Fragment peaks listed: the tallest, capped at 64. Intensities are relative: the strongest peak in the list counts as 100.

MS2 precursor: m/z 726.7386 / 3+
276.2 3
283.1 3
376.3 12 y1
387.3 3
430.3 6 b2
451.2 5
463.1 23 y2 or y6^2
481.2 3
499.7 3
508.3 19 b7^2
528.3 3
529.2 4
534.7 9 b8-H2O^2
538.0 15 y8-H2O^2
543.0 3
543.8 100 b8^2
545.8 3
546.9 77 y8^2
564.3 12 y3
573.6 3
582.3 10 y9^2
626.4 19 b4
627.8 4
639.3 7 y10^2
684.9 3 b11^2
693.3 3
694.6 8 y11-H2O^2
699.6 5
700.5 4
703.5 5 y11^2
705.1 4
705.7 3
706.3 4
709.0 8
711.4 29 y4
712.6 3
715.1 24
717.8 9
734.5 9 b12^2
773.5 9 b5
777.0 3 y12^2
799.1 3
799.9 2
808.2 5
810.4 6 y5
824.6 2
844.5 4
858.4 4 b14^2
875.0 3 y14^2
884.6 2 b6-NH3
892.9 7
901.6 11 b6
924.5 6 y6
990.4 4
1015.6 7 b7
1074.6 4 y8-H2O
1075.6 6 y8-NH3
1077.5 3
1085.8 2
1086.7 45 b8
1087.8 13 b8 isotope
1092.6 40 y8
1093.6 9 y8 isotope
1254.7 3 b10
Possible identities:
1. [TMT6plex]-SLPVFQNAPANVM[Oxidation]TSK[TMT6plex] - 99%
Molecular formula: C91[13C]8H162N22[15N]2O28S; Precursor error: +0.9 ppm; Share of listed intensity explained: 79%; Backbone bonds with an ion: 12 of 15; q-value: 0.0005; Protein's organism: Paratrimastix pyriformis; Precursor neutral mass: 2177.194 Da

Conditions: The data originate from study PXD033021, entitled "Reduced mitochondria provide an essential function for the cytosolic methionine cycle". Sample organism: Paratrimastix pyriformis. Recorded for this sample: material: cells; tmt channels: differential centrifugation subcellular fractions (LOPIT). Cleaved with trypsin. The instrument in this experiment was Orbitrap Fusion; ions were fragmented by CID. MS2 resolution: low (0.5 m/z tolerance).